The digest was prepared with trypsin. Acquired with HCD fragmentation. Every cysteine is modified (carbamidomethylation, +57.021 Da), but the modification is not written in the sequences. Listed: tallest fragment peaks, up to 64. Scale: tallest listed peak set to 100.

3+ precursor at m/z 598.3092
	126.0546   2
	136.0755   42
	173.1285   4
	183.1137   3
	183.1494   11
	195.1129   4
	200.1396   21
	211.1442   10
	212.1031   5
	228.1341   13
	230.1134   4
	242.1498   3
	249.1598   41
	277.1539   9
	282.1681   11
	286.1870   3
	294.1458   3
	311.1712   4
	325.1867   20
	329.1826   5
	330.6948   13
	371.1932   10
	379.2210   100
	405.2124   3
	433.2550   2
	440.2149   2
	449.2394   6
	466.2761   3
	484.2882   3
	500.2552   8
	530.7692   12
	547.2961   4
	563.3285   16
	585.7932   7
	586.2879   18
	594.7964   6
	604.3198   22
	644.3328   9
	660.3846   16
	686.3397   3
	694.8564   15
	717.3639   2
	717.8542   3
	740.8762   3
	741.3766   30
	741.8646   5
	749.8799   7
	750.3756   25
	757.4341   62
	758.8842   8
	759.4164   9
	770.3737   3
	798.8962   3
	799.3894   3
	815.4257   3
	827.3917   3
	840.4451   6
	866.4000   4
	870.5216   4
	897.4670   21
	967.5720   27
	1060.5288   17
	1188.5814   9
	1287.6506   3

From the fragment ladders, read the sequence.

A precursor at m/z 598.3092 with charge 3+ means a neutral mass of 1791.906 Da.

y ladder as read from the C-terminus, with water plus a proton (19.018) as the base:
y? 286.1870: +267.1692 = residues left unassigned
y? 433.2550: +147.0680 = F
y? 547.2961: +114.0411 = N
y? 604.3198: +57.0237 = G
y? 741.3766: +137.0568 = H
y? 840.4451: +99.0685 = V
y? 897.4670: +57.0219 = G
y? 1060.5288: +163.0618 = Y
y? 1188.5814: +128.0526 = Q
y? 1287.6506: +99.0692 = V
From: last y ion; to: whole peptide (MH+); difference: 505.26 = residues left unassigned

Stepping through the b ions from the N-terminus, beginning from a proton (1.007):
b2 277.1539: +276.1466 = a gap that could be L/I + Y
b3 405.2124: +128.0585 = Q

b 405.2124 plus y 1287.6506 differs from the neutral mass plus two protons by 101.06 = T

Sequence with mass gaps: {276.1466}QTVQYGVHGNF{267.1692}.

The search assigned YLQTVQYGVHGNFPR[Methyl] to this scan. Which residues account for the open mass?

276.1466 Da is YL, whose residues add up to 276.147.
267.1692 Da is PR[Methyl], whose residues add up to 267.170.
Whole peptide: calculated 1791.906 Da, measured 1791.906.

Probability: 0.99
Peak identities: 136.0755 (imm Y), 212.1031 (QT-H2O internal), 230.1134 (QT internal), 242.1498 (LQ internal), 249.1598 (a2), 277.1539 (b2), 286.1870 (y2), 311.1712 (QTV-H2O internal), 329.1826 (QTV internal), 371.1932 (y6^2+), 405.2124 (b3), 433.2550 (y3), 449.2394 (y8^2+), 530.7692 (y9^2+), 547.2961 (y4), 594.7964 (y10^2+), 604.3198 (y5), 644.3328 (y11^2+), 686.3397 (y12-NH3^2+), 694.8564 (y12^2+), 741.3766 (y6), 749.8799 (y13-H2O^2+), 750.3756 (y13-NH3^2+), 758.8842 (y13^2+), 815.4257 (y14^2+), 840.4451 (y7), 897.4670 (y8), 1060.5288 (y9), 1188.5814 (y10), 1287.6506 (y11)
Probably mixed in: NLPLPPPPPPR (2+, m/z 597.85): 228.1341 (b2), 325.1867 (b3), 466.2761 (y4), 563.3285 (y5), 660.3846 (y6), 757.4341 (y7), 870.5216 (y8), 967.5720 (y9)